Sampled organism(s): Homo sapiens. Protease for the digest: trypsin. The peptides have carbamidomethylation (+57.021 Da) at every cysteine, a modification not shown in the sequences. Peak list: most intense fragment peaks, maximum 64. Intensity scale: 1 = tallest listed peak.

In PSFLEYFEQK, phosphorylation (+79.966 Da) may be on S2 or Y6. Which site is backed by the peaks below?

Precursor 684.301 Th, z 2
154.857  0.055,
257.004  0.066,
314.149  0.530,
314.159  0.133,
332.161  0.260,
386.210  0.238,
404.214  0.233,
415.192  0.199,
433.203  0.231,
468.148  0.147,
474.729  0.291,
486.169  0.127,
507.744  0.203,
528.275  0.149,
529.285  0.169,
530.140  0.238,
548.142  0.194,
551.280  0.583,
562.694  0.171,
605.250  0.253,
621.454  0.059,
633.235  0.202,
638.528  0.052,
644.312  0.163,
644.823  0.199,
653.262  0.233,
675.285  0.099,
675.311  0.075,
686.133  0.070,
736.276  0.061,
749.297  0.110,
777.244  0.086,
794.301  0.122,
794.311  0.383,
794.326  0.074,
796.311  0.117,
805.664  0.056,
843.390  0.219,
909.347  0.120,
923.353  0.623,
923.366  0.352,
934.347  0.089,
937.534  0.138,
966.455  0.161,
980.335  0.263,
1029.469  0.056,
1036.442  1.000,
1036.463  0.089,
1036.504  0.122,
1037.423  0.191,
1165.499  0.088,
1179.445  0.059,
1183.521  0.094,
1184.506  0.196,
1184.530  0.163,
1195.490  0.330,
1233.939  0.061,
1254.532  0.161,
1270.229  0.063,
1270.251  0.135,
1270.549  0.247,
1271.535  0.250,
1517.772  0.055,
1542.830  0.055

Ion evidence (y5 at 794.311, y6 at 923.353 and y7 at 1036.442) fits Y6, not S2. So it is Y6: PSFLEY[+79.9663]FEQK.

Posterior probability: 0.99
Assigned peaks:
- y3, 404.214
- y4, 551.280
- y5, 794.311
- y6, 923.353
- y7, 1036.442
- y8, 1183.521
- y9, 1270.549
- b3, 332.161
- y3-H2O, 386.210
- y8-H2O, 1165.499
- b3-H2O, 314.149
- parent-H2O++, 675.285
- int(FLEY[+79.9663]), 633.235